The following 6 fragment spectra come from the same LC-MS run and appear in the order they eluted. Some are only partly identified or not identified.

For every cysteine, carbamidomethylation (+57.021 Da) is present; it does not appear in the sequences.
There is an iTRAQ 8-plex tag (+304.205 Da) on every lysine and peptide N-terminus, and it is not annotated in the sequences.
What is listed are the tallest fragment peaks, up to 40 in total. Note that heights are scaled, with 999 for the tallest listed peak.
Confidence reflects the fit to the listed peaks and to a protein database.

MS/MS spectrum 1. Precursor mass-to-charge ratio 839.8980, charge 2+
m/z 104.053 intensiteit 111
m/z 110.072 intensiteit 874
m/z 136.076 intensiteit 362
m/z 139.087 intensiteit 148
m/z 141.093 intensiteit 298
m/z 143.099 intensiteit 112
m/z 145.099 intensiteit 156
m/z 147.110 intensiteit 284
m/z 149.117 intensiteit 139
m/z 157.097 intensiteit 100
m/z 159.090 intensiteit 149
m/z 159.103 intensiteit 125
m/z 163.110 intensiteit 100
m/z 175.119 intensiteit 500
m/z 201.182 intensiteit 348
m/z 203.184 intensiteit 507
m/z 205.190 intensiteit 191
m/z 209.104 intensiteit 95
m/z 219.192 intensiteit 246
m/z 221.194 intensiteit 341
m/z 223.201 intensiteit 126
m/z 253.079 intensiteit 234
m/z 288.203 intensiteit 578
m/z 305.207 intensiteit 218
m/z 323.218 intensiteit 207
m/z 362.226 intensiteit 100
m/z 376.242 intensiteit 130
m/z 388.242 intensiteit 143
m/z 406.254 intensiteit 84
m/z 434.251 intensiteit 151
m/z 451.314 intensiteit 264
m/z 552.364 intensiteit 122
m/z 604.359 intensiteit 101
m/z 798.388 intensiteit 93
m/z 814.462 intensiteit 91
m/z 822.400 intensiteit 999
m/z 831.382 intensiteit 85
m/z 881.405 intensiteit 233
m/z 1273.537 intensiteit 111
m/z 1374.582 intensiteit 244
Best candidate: TYNDAMMLMER
Est. probability: 90%
Other possibilities: -
Intensity explained: 16%
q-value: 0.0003
From protein: Uncharacterized protein (C7M84_002310, A0A3R7SWR6)
Precursor neutral mass: 1677.781 Da
Explained peaks:
m/z 104.053 intensiteit 111 "Imm-M"
m/z 110.072 intensiteit 874 "unknown"
m/z 136.076 intensiteit 362 "Imm-Y"
m/z 139.087 intensiteit 148 "unknown"
m/z 141.093 intensiteit 298 "unknown"
m/z 143.099 intensiteit 112 "unknown"
m/z 145.099 intensiteit 156 "unknown"
m/z 147.110 intensiteit 284 "unknown"
m/z 149.117 intensiteit 139 "unknown"
m/z 157.097 intensiteit 100 "unknown"
m/z 159.090 intensiteit 149 "unknown"
m/z 159.103 intensiteit 125 "unknown"
m/z 163.110 intensiteit 100 "unknown"
m/z 175.119 intensiteit 500 "y1"
m/z 201.182 intensiteit 348 "unknown"
m/z 203.184 intensiteit 507 "unknown"
m/z 205.190 intensiteit 191 "unknown"
m/z 209.104 intensiteit 95 "unknown"
m/z 219.192 intensiteit 246 "unknown"
m/z 221.194 intensiteit 341 "unknown"
m/z 223.201 intensiteit 126 "unknown"
m/z 253.079 intensiteit 234 "unknown"
m/z 288.203 intensiteit 578 "unknown"
m/z 305.207 intensiteit 218 "unknown"
m/z 323.218 intensiteit 207 "unknown"
m/z 362.226 intensiteit 100 "unknown"
m/z 376.242 intensiteit 130 "unknown"
m/z 388.242 intensiteit 143 "unknown"
m/z 406.254 intensiteit 84 "unknown"
m/z 434.251 intensiteit 151 "unknown"
m/z 451.314 intensiteit 264 "unknown"
m/z 552.364 intensiteit 122 "unknown"
m/z 604.359 intensiteit 101 "unknown"
m/z 798.388 intensiteit 93 "b4"
m/z 814.462 intensiteit 91 "unknown"
m/z 822.400 intensiteit 999 "unknown"
m/z 831.382 intensiteit 85 "prec-NH3(2+)"
m/z 881.405 intensiteit 233 "y7"
m/z 1273.537 intensiteit 111 "y10"
m/z 1374.582 intensiteit 244 "unknown"

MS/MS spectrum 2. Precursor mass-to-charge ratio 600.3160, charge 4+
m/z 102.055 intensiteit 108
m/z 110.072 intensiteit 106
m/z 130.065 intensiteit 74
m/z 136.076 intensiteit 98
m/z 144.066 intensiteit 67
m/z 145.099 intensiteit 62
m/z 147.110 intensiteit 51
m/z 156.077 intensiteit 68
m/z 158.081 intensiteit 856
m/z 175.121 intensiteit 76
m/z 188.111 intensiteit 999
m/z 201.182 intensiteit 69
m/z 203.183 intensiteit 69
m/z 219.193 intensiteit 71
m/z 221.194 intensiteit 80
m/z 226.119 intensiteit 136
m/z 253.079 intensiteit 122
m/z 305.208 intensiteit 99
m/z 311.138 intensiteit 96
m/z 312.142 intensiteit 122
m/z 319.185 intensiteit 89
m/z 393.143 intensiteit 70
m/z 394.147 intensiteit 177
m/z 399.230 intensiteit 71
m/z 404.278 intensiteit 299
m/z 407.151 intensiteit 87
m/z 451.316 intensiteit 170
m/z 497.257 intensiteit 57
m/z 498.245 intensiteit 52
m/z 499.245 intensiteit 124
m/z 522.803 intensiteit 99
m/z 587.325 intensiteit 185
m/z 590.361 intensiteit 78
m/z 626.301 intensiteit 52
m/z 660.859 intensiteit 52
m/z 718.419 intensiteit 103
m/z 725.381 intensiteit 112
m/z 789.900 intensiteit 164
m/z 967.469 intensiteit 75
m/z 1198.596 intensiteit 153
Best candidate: VWQLGSPQPNFTLEGHQR
Est. probability: 90%
Other possibilities: -
Intensity explained: 18%
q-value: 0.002
Precursor neutral mass: 2397.235 Da
Explained peaks:
m/z 102.055 intensiteit 108 "Imm-E"
m/z 110.072 intensiteit 106 "Imm-H"
m/z 130.065 intensiteit 74 "unknown"
m/z 136.076 intensiteit 98 "unknown"
m/z 144.066 intensiteit 67 "unknown"
m/z 145.099 intensiteit 62 "unknown"
m/z 147.110 intensiteit 51 "unknown"
m/z 156.077 intensiteit 68 "unknown"
m/z 158.081 intensiteit 856 "unknown"
m/z 175.121 intensiteit 76 "y1"
m/z 188.111 intensiteit 999 "unknown"
m/z 201.182 intensiteit 69 "unknown"
m/z 203.183 intensiteit 69 "unknown"
m/z 219.193 intensiteit 71 "unknown"
m/z 221.194 intensiteit 80 "unknown"
m/z 226.119 intensiteit 136 "unknown"
m/z 253.079 intensiteit 122 "unknown"
m/z 305.208 intensiteit 99 "unknown"
m/z 311.138 intensiteit 96 "unknown"
m/z 312.142 intensiteit 122 "unknown"
m/z 319.185 intensiteit 89 "unknown"
m/z 393.143 intensiteit 70 "unknown"
m/z 394.147 intensiteit 177 "unknown"
m/z 399.230 intensiteit 71 "unknown"
m/z 404.278 intensiteit 299 "b1"
m/z 407.151 intensiteit 87 "unknown"
m/z 451.316 intensiteit 170 "unknown"
m/z 497.257 intensiteit 57 "y4"
m/z 498.245 intensiteit 52 "unknown"
m/z 499.245 intensiteit 124 "unknown"
m/z 522.803 intensiteit 99 "unknown"
m/z 587.325 intensiteit 185 "unknown"
m/z 590.361 intensiteit 78 "b2"
m/z 626.301 intensiteit 52 "y5"
m/z 660.859 intensiteit 52 "unknown"
m/z 718.419 intensiteit 103 "b3"
m/z 725.381 intensiteit 112 "unknown"
m/z 789.900 intensiteit 164 "unknown"
m/z 967.469 intensiteit 75 "unknown"
m/z 1198.596 intensiteit 153 "y10"

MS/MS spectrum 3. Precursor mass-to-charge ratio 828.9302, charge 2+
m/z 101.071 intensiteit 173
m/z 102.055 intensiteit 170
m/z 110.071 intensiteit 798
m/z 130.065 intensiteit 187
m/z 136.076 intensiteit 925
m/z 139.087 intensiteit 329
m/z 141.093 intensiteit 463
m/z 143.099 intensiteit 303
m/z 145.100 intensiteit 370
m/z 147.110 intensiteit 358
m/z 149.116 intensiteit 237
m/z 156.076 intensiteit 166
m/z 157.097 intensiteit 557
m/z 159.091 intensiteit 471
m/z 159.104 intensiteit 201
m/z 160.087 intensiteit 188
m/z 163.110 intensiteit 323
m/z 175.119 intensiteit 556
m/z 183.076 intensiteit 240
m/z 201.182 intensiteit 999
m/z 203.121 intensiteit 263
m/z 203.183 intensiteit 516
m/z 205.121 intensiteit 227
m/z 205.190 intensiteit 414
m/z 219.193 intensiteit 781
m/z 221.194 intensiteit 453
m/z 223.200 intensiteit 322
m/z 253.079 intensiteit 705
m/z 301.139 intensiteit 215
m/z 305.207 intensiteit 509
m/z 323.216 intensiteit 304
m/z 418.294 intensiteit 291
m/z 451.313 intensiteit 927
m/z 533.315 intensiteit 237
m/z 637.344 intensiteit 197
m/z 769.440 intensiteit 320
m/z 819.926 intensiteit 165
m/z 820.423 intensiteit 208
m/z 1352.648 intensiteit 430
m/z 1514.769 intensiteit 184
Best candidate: TNEEIEYLWR
Est. probability: 60%
Other possibilities: other, probability 40%
Precursor neutral mass: 1655.846 Da
Explained peaks:
m/z 101.071 intensiteit 173 "unknown"
m/z 102.055 intensiteit 170 "Imm-E"
m/z 110.071 intensiteit 798 "unknown"
m/z 130.065 intensiteit 187 "unknown"
m/z 136.076 intensiteit 925 "Imm-Y"
m/z 139.087 intensiteit 329 "unknown"
m/z 141.093 intensiteit 463 "unknown"
m/z 143.099 intensiteit 303 "unknown"
m/z 145.100 intensiteit 370 "unknown"
m/z 147.110 intensiteit 358 "unknown"
m/z 149.116 intensiteit 237 "unknown"
m/z 156.076 intensiteit 166 "unknown"
m/z 157.097 intensiteit 557 "unknown"
m/z 159.091 intensiteit 471 "Imm-W"
m/z 159.104 intensiteit 201 "unknown"
m/z 160.087 intensiteit 188 "unknown"
m/z 163.110 intensiteit 323 "unknown"
m/z 175.119 intensiteit 556 "y1"
m/z 183.076 intensiteit 240 "unknown"
m/z 201.182 intensiteit 999 "unknown"
m/z 203.121 intensiteit 263 "unknown"
m/z 203.183 intensiteit 516 "unknown"
m/z 205.121 intensiteit 227 "unknown"
m/z 205.190 intensiteit 414 "unknown"
m/z 219.193 intensiteit 781 "unknown"
m/z 221.194 intensiteit 453 "unknown"
m/z 223.200 intensiteit 322 "unknown"
m/z 253.079 intensiteit 705 "unknown"
m/z 301.139 intensiteit 215 "unknown"
m/z 305.207 intensiteit 509 "unknown"
m/z 323.216 intensiteit 304 "unknown"
m/z 418.294 intensiteit 291 "unknown"
m/z 451.313 intensiteit 927 "unknown"
m/z 533.315 intensiteit 237 "unknown"
m/z 637.344 intensiteit 197 "y4"
m/z 769.440 intensiteit 320 "unknown"
m/z 819.926 intensiteit 165 "prec-H2O(2+)"
m/z 820.423 intensiteit 208 "prec-NH3(2+)"
m/z 1352.648 intensiteit 430 "unknown"
m/z 1514.769 intensiteit 184 "unknown"

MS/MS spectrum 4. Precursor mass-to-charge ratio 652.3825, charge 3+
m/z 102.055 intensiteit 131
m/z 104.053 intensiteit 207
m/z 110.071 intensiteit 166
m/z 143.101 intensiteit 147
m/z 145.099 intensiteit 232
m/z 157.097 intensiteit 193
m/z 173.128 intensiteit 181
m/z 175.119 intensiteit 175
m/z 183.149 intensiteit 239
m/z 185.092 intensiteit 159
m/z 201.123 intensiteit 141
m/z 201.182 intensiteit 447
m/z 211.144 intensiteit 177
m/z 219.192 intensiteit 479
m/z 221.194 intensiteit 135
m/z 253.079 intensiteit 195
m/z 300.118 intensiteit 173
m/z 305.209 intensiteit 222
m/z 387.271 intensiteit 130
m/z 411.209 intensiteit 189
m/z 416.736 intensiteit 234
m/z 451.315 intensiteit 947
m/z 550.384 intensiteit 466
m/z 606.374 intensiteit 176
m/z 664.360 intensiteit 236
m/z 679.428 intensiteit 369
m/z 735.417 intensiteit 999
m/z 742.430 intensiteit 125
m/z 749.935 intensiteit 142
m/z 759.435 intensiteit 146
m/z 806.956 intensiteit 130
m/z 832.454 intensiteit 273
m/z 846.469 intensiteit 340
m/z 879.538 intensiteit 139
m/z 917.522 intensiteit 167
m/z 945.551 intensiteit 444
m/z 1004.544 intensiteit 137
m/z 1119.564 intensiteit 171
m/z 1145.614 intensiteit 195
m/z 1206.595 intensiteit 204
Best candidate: TSLEPLMSIEVK
Est. probability: 99%
Other possibilities: -
Intensity explained: 42%
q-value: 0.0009
From protein: Cytochrome P450 2J3 (C7M84_007246, A0A423TCP3)
Precursor neutral mass: 1954.126 Da
Explained peaks:
m/z 102.055 intensiteit 131 "Imm-E"
m/z 104.053 intensiteit 207 "Imm-M"
m/z 110.071 intensiteit 166 "unknown"
m/z 143.101 intensiteit 147 "unknown"
m/z 145.099 intensiteit 232 "unknown"
m/z 157.097 intensiteit 193 "unknown"
m/z 173.128 intensiteit 181 "unknown"
m/z 175.119 intensiteit 175 "unknown"
m/z 183.149 intensiteit 239 "unknown"
m/z 185.092 intensiteit 159 "unknown"
m/z 201.123 intensiteit 141 "unknown"
m/z 201.182 intensiteit 447 "unknown"
m/z 211.144 intensiteit 177 "unknown"
m/z 219.192 intensiteit 479 "unknown"
m/z 221.194 intensiteit 135 "unknown"
m/z 253.079 intensiteit 195 "unknown"
m/z 300.118 intensiteit 173 "unknown"
m/z 305.209 intensiteit 222 "intact tag"
m/z 387.271 intensiteit 130 "unknown"
m/z 411.209 intensiteit 189 "unknown"
m/z 416.736 intensiteit 234 "unknown"
m/z 451.315 intensiteit 947 "y1"
m/z 550.384 intensiteit 466 "y2"
m/z 606.374 intensiteit 176 "b3"
m/z 664.360 intensiteit 236 "unknown"
m/z 679.428 intensiteit 369 "y3"
m/z 735.417 intensiteit 999 "b4"
m/z 742.430 intensiteit 125 "unknown"
m/z 749.935 intensiteit 142 "unknown"
m/z 759.435 intensiteit 146 "unknown"
m/z 806.956 intensiteit 130 "unknown"
m/z 832.454 intensiteit 273 "unknown"
m/z 846.469 intensiteit 340 "unknown"
m/z 879.538 intensiteit 139 "y5"
m/z 917.522 intensiteit 167 "unknown"
m/z 945.551 intensiteit 444 "b6"
m/z 1004.544 intensiteit 137 "unknown"
m/z 1119.564 intensiteit 171 "unknown"
m/z 1145.614 intensiteit 195 "b8-H2O"
m/z 1206.595 intensiteit 204 "unknown"

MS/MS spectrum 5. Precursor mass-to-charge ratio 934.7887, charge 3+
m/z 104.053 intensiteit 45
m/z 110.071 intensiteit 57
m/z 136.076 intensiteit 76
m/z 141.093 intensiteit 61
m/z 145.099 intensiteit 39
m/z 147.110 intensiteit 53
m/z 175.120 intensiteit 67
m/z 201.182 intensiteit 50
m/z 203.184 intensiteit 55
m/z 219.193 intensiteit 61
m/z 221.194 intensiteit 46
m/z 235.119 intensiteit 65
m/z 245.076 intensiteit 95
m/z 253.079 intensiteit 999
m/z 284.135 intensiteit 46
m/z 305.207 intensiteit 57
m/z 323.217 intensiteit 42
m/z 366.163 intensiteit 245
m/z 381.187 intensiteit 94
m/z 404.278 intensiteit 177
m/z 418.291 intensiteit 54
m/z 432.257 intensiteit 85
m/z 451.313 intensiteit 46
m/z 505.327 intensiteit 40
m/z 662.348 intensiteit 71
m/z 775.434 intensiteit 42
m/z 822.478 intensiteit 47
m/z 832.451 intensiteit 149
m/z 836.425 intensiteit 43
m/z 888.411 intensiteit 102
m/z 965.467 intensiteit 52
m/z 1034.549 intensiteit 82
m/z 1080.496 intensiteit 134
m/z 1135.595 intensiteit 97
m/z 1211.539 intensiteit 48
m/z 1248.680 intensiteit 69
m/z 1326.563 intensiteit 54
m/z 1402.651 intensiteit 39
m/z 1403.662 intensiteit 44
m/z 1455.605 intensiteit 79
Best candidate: VTTDDEDMDEVLTTTGLTEGVTR
Est. probability: 99%
Other possibilities: -
Intensity explained: 35%
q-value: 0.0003
From protein: GOST seven transmembrane domain-containing protein (C7M84_002767, A0A3R7P8J1)
Precursor neutral mass: 2801.344 Da
Explained peaks:
m/z 104.053 intensiteit 45 "Imm-M"
m/z 110.071 intensiteit 57 "unknown"
m/z 136.076 intensiteit 76 "unknown"
m/z 141.093 intensiteit 61 "unknown"
m/z 145.099 intensiteit 39 "unknown"
m/z 147.110 intensiteit 53 "unknown"
m/z 175.120 intensiteit 67 "y1"
m/z 201.182 intensiteit 50 "unknown"
m/z 203.184 intensiteit 55 "unknown"
m/z 219.193 intensiteit 61 "unknown"
m/z 221.194 intensiteit 46 "unknown"
m/z 235.119 intensiteit 65 "unknown"
m/z 245.076 intensiteit 95 "unknown"
m/z 253.079 intensiteit 999 "unknown"
m/z 284.135 intensiteit 46 "unknown"
m/z 305.207 intensiteit 57 "unknown"
m/z 323.217 intensiteit 42 "unknown"
m/z 366.163 intensiteit 245 "unknown"
m/z 381.187 intensiteit 94 "unknown"
m/z 404.278 intensiteit 177 "b1"
m/z 418.291 intensiteit 54 "unknown"
m/z 432.257 intensiteit 85 "y4"
m/z 451.313 intensiteit 46 "unknown"
m/z 505.327 intensiteit 40 "b2"
m/z 662.348 intensiteit 71 "y6"
m/z 775.434 intensiteit 42 "y7"
m/z 822.478 intensiteit 47 "unknown"
m/z 832.451 intensiteit 149 "y8"
m/z 836.425 intensiteit 43 "b5"
m/z 888.411 intensiteit 102 "unknown"
m/z 965.467 intensiteit 52 "b6"
m/z 1034.549 intensiteit 82 "y10"
m/z 1080.496 intensiteit 134 "b7"
m/z 1135.595 intensiteit 97 "y11"
m/z 1211.539 intensiteit 48 "b8"
m/z 1248.680 intensiteit 69 "y12"
m/z 1326.563 intensiteit 54 "b9"
m/z 1402.651 intensiteit 39 "unknown"
m/z 1403.662 intensiteit 44 "unknown"
m/z 1455.605 intensiteit 79 "b10"

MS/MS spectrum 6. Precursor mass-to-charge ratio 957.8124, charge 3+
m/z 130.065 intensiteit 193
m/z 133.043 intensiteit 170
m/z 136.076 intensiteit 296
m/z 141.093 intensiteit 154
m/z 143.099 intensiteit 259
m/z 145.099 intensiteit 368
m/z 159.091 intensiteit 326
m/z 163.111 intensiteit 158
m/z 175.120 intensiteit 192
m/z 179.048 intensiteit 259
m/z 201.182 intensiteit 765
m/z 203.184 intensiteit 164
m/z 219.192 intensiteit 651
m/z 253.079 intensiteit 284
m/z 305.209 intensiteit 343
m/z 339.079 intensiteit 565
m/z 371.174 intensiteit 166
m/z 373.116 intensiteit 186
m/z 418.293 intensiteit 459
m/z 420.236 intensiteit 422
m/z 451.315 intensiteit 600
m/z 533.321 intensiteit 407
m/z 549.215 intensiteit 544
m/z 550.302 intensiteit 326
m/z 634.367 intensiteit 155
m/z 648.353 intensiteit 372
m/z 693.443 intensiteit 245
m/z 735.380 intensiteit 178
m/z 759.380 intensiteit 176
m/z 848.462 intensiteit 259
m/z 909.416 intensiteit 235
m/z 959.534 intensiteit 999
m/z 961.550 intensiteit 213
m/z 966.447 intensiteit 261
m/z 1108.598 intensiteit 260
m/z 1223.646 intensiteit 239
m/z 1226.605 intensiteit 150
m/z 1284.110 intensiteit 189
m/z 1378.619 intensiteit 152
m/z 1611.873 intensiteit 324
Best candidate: DGQSGINYEEFLDALRPSMTAPR
Est. probability: 60%
Other possibilities: other, probability 40%
Precursor neutral mass: 2870.415 Da
Explained peaks:
m/z 130.065 intensiteit 193 "unknown"
m/z 133.043 intensiteit 170 "unknown"
m/z 136.076 intensiteit 296 "Imm-Y"
m/z 141.093 intensiteit 154 "unknown"
m/z 143.099 intensiteit 259 "unknown"
m/z 145.099 intensiteit 368 "unknown"
m/z 159.091 intensiteit 326 "unknown"
m/z 163.111 intensiteit 158 "unknown"
m/z 175.120 intensiteit 192 "y1"
m/z 179.048 intensiteit 259 "unknown"
m/z 201.182 intensiteit 765 "unknown"
m/z 203.184 intensiteit 164 "unknown"
m/z 219.192 intensiteit 651 "unknown"
m/z 253.079 intensiteit 284 "unknown"
m/z 305.209 intensiteit 343 "unknown"
m/z 339.079 intensiteit 565 "unknown"
m/z 371.174 intensiteit 166 "unknown"
m/z 373.116 intensiteit 186 "unknown"
m/z 418.293 intensiteit 459 "unknown"
m/z 420.236 intensiteit 422 "b1"
m/z 451.315 intensiteit 600 "unknown"
m/z 533.321 intensiteit 407 "unknown"
m/z 549.215 intensiteit 544 "unknown"
m/z 550.302 intensiteit 326 "y10(2+)"
m/z 634.367 intensiteit 155 "unknown"
m/z 648.353 intensiteit 372 "unknown"
m/z 693.443 intensiteit 245 "unknown"
m/z 735.380 intensiteit 178 "unknown"
m/z 759.380 intensiteit 176 "y7"
m/z 848.462 intensiteit 259 "unknown"
m/z 909.416 intensiteit 235 "unknown"
m/z 959.534 intensiteit 999 "unknown"
m/z 961.550 intensiteit 213 "unknown"
m/z 966.447 intensiteit 261 "unknown"
m/z 1108.598 intensiteit 260 "unknown"
m/z 1223.646 intensiteit 239 "unknown"
m/z 1226.605 intensiteit 150 "y22(2+)"
m/z 1284.110 intensiteit 189 "unknown"
m/z 1378.619 intensiteit 152 "unknown"
m/z 1611.873 intensiteit 324 "unknown"

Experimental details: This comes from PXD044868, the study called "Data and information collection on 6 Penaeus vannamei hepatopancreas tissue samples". This one is from Penaeus vannamei. Sample conditions: material: hepatopancreas; treatment: white spot syndrome virus infection; time: 12 h post infection. Enzyme: trypsin. The mass spectrometer used for acquisition was Q Exactive HF.